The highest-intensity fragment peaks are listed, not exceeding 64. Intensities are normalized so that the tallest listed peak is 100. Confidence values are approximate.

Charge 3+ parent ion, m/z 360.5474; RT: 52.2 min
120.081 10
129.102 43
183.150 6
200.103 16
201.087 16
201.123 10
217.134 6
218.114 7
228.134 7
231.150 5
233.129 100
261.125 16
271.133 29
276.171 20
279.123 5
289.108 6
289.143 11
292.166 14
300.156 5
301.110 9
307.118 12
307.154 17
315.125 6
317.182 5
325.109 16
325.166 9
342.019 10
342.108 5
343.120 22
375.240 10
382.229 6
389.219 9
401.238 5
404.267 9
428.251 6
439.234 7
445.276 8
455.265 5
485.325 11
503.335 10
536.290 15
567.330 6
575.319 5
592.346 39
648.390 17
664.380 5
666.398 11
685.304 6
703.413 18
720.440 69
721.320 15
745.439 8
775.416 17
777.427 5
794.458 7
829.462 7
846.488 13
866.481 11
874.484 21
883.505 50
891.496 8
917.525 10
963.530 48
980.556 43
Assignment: VPYKFKVQA
Chance of being right: 99%
Modified residues: none; Elemental formula: C53H82N12O12; Calculated mass: 1078.6175 Da; Bonds covered: 7 of 8; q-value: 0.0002; Organism: Homo sapiens; Residues whose order the peaks leave open: Q8-A9
Fragment annotation: 120.081 [imm(F)]; 200.103 [y2-H2O]; 201.087 [y2-NH3]; 218.114 [y2]; 300.156 [y3-NH3]; 317.182 [y3]; 375.240 [FKV internal]; 382.229 [b6++]; 389.219 [PYK internal]; 404.267 [KFK internal]; 428.251 [y4-NH3]; 439.234 [YKF internal]; 445.276 [y4]; 503.335 [KFKV internal]; 536.290 [PYKF internal]; 567.330 [YKFK internal]; 575.319 [y5-NH3]; 592.346 [y5]; 664.380 [PYKFK internal]; 703.413 [y6-NH3]; 720.440 [y6]; 745.439 [b6-H2O]; 866.481 [y7-NH3]; 883.505 [y7]; 963.530 [y8-NH3]; 980.556 [y8]

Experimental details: Taxonomy: Homo sapiens. Sample details: material: primary tumor tissue (large intestine); clinical group: mucinous adenocarcinoma; extract: HLA class I peptides (W6/32 immunoprecipitation). Prep note: protease digestion skipped. The peptides were measured on Orbitrap Ascend.